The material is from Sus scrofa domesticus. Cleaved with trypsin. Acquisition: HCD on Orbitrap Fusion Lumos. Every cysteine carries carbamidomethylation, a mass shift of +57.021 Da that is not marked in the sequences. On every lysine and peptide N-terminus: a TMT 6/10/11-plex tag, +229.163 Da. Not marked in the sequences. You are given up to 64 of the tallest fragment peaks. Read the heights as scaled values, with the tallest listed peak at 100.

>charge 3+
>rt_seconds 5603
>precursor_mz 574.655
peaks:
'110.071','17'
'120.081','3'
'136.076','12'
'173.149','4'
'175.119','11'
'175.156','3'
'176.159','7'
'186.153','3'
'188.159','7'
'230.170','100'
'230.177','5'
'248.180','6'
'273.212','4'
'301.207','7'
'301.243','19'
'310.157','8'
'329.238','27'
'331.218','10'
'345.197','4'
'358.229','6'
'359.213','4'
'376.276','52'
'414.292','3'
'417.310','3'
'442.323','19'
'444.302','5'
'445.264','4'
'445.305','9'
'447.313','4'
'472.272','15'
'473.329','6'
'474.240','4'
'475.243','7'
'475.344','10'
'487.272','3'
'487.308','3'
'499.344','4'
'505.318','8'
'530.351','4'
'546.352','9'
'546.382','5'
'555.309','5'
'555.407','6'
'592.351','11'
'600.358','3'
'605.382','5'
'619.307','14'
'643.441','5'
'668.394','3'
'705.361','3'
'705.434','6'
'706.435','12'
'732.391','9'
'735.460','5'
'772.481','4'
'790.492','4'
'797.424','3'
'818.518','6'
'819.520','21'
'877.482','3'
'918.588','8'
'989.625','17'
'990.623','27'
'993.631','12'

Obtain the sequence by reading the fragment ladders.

The precursor ion at m/z 574.655 carries charge 3+, so its neutral mass is 1720.943 Da.

y ions: C-terminus first, starting mass water plus a proton (19.018):
y1 376.276: +357.258 = K(+229.16)
y2 475.344: +99.068 = V
y3 546.382: +71.038 = A
y ion 877.482: +331.100 = a gap, left open
Last y ion to MH+: 844.47 = a gap, left open

b series, N-terminal end first, starting from the mass of a proton (1.007):
b1 358.229: +357.222 = Q with the terminal +229.16
b2 472.272: +114.043 = N
b3 619.307: +147.035 = M(+15.99)
b4 732.391: +113.084 = L/I

Across the two ladders, b 732.391 to the complement of y 877.482: 113.08 = L/I

The steps fix QNM(ox)LL(331.100 Da)AVK, where a mass stands for residues that they leave open. L stands for leucine or isoleucine, which have the same mass.

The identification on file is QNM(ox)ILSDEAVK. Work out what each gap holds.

331.100: SDE, 331.102 by calculation
Whole peptide: calculated 1720.944 Da, measured 1720.943.

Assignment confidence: 0.99
Peak labels: 230.170 [intact tag]; 358.229 [b1]; 376.276 [y1]; 472.272 [b2]; 475.344 [y2]; 487.272 [y7-NH3++]; 546.382 [y3]; 555.309 [b3-CH4SO]; 619.307 [b3]; 668.394 [b4-CH4SO]; 732.391 [b4]; 877.482 [y6]